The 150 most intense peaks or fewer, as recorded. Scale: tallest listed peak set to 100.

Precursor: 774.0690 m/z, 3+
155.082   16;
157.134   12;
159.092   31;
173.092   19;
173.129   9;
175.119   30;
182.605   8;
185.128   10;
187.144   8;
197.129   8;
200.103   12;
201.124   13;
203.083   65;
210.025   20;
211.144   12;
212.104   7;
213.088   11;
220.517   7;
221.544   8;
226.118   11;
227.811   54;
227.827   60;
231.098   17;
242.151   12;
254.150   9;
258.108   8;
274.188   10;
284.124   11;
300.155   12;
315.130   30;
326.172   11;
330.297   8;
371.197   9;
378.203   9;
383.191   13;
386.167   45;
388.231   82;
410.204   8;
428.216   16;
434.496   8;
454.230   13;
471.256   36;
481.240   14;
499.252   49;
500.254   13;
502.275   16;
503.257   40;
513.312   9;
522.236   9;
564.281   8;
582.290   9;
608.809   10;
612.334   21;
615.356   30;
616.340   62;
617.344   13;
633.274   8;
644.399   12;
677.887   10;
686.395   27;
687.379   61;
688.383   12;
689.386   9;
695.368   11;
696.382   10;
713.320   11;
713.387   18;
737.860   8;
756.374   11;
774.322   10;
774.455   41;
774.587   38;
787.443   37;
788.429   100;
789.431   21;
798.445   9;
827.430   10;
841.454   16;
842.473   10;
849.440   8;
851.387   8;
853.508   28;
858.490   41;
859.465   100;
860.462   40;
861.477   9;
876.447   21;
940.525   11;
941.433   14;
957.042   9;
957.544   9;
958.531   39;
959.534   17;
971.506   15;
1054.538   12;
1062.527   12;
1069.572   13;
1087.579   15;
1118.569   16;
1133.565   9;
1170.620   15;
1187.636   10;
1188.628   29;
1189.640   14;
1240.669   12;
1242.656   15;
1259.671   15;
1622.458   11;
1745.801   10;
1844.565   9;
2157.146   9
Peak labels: 175.119 is y1 +R; 858.490 is y8; 200.103 is b3 +AGA; 315.130 is b4 +D; 386.167 is b5 +A; 499.252 is b6 +I; 612.334 is b7 +L; 713.387 is b8 +T; 876.447 is b9 +Y; 1062.527 is b10 +W; 1133.565 is b11 +A; 940.525 is y9-NH3; 1069.572 is y10-NH3; 1170.620 is y11-NH3; 1240.669 is y12-H2O; 1087.579 is y20-H2O++; 481.240 is b6-H2O; 695.368 is b8-H2O; 471.256 is a6; 258.108 is int(ADA); 300.155 is int(DAI); 378.203 is int(LTY); 522.236 is int(TYWA); 564.281 is int(LTYW); 159.092 is Imm-W; 500.254 is b6 13C
Putative peptide: AGADAILTYWATEVARQLTGGR (fairly confident)
PTMs: none; Formula: C102H162N30O32; Measured neutral mass: 2319.185 Da; Order not shown by the fragments: A1-A3, T12-V14, A15-G21

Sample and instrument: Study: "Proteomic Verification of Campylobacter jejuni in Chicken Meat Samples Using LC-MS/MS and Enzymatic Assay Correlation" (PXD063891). Bacterial colonies isolated from retail chicken meat, screened with a chromogenic hippuricase assay for Campylobacter jejuni, were analysed by shotgun proteomics to verify species identity. Isolates with both positive and negative enzymatic results were included. Colonies lysed in urea or SDS loading buffer with heat, short SDS-PAGE stacking into one band, in-gel trypsin digestion, desalting; nanoLC C18 20-min gradient, Orbitrap Exploris 240 positive mode DDA. Experimental condition: material: bacterial colonies isolated from retail chicken meat; medium: selective agar, microaerobic, 37 °C; extract: whole-cell lysate, in-gel trypsin digest. Digest: trypsin. Instrument | Orbitrap Exploris 240.